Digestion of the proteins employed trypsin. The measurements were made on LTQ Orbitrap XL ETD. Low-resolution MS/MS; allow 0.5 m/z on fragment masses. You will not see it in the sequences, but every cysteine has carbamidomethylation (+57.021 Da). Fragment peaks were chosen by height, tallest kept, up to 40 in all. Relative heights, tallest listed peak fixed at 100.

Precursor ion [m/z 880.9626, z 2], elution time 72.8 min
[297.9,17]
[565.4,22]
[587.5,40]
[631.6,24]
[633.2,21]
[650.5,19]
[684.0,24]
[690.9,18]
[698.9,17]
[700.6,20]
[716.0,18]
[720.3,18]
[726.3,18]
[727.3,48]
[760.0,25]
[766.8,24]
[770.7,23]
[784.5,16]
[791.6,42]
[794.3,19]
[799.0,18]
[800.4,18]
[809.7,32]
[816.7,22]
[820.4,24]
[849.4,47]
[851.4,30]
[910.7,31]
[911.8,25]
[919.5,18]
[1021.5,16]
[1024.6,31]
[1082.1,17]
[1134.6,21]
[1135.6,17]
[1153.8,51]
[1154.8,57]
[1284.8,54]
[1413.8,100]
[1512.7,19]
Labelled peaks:
y5	587.5
y6	700.6
b6-NH3	720.3
b7	851.4
y8	910.7
y9	1024.6
y10	1153.8
y11	1284.8
y12	1413.8
Top candidate: M(ox)TVEMENPLILLVDK
Match confidence: 99%
Mods: oxidation on M1
Chemical formula: C77H133N17O25S2
Monoisotopic mass: 1759.9100 Da
Error: +0.4 ppm
Matched intensity: 33%
Cleavages seen: 7 of 14
Precursor neutral mass: 1759.911 Da